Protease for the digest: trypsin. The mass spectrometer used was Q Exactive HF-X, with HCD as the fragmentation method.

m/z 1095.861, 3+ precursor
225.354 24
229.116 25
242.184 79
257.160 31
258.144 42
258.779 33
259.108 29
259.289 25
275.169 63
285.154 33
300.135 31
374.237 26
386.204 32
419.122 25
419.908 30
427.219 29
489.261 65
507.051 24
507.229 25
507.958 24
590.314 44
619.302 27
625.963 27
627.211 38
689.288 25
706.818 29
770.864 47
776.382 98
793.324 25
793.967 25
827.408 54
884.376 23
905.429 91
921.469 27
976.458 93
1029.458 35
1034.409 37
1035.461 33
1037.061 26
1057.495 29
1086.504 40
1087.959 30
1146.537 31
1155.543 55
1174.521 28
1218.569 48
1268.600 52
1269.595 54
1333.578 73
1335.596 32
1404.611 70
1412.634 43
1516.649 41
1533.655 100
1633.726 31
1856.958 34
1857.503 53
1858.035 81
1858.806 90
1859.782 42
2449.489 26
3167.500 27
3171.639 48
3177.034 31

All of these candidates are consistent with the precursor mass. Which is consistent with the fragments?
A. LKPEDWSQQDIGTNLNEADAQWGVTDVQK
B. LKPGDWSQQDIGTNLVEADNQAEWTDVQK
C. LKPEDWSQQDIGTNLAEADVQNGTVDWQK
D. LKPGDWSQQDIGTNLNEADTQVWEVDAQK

Chosen: B (LKPGDWSQQDIGTNLVEADNQAEWTDVQK).

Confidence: 99%
Explained peaks: y13 = 1533.655 | y6 = 776.382 | y8 = 976.458 | y7 = 905.429 | b2 = 242.184 | y11 = 1333.578 | y12 = 1404.611 | y4 = 489.261 | y2 = 275.169 | b10 = 1155.543 | b15^2+ = 827.408 | b11 M+1 = 1269.595 | b11 = 1268.600 | y10 = 1218.569 | b14^2+ = 770.864 | y5 = 590.314 | y2-NH3 = 258.144 | y13-NH3 = 1516.649 | y9-H2O = 1086.504 | y2-H2O = 257.160 | b21-H2O^2+ = 1146.537 | y19-NH3^2+ = 1057.495 | y3 = 374.237 | int(DI) = 229.116